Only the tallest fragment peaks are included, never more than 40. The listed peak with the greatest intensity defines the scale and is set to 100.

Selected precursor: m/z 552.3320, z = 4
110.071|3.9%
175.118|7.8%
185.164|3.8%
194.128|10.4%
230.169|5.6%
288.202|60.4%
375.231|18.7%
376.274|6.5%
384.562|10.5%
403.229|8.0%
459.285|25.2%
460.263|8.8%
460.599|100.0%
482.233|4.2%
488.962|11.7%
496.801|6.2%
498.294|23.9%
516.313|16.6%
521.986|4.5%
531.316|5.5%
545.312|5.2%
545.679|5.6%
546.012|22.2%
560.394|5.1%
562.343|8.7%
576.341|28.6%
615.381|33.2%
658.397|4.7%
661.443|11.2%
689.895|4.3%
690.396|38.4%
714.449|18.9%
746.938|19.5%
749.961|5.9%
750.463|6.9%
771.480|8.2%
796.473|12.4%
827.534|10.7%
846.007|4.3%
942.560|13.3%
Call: (+229.16)-LC(+57.02)K(+229.16)PH(+57.02)LDLVVIDLR
Est. probability: 55%
Peak annotations:
460.60  b7 3+
288.20  y2
690.40  b7 2+
615.38  y5
576.34  b5 2+
498.29  b8 3+
746.94  b8 2+
714.45  y6
516.31  y4
942.56  y8
796.47  b9 2+
827.53  y7
384.56  b5 3+
403.23  y3
175.12  y1
230.17  cleaved tag
531.32  b9 3+
846.01  b10 2+
110.07  imm(H)

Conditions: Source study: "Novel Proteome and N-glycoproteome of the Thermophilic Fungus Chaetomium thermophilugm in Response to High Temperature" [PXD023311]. Sample source (organism): Thermochaetoides thermophila. The sample: strain: CGMCC 3.17990; material: mycelium; medium: CCM medium; time: 3 days growth; temperature: 30, 50 and 55 °C mixed in one TMT set; fraction: 3. The proteins underwent trypsin digestion. How were the spectra acquired? On Q Exactive Plus, using HCD.